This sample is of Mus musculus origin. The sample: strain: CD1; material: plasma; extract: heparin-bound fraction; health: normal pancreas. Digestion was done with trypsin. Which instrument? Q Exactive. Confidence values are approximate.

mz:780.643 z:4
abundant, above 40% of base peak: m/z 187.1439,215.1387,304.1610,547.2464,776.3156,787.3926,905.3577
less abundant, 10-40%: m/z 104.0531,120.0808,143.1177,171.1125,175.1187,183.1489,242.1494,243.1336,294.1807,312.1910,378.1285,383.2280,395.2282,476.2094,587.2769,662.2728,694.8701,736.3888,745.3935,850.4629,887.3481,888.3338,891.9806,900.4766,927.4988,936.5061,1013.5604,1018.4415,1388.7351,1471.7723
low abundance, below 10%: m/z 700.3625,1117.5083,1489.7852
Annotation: 175.12 -> y1 +R | 304.16 -> y2 +E | 476.21 -> y4 +GD | 547.25 -> y5 +A | 662.27 -> y6 +D | 776.32 -> y7 +N | 905.36 -> y8 +E | 1018.44 -> y9 +I | 1117.51 -> y10 +V | 215.14 -> b2 +TI | 1388.74 -> b12 | 694.87 -> b12^2 | 1489.79 -> b13 +T | 745.39 -> b13^2 | 850.46 -> b15^2 +PL | 936.51 -> b17^2 +TA | 887.35 -> y8-H2O | 888.33 -> y8-NH3 | 1471.77 -> b13-H2O | 736.39 -> b13-H2O^2 | 891.98 -> b16-H2O^2 | 927.50 -> b17-H2O^2 | 187.14 -> a2 | 242.15 -> LQ internal | 243.13 -> IE internal | 294.18 -> TPL-H2O internal | 312.19 -> TPL internal | 383.23 -> PLTA internal | 104.05 -> imm M
Best candidate: TILQMSLDHHIVTPLTAMVIENDAGDER
Chance of being right: 99%
Close rivals: none
Chemical formula: C133H219N37O45S2; Theoretical neutral mass: 3118.5427 Da; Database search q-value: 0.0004; Precursor neutral mass: 3118.543 Da; Residues whose order the peaks leave open: T1-I2, L3-V12, P14-L15, T16-A17, G25-D26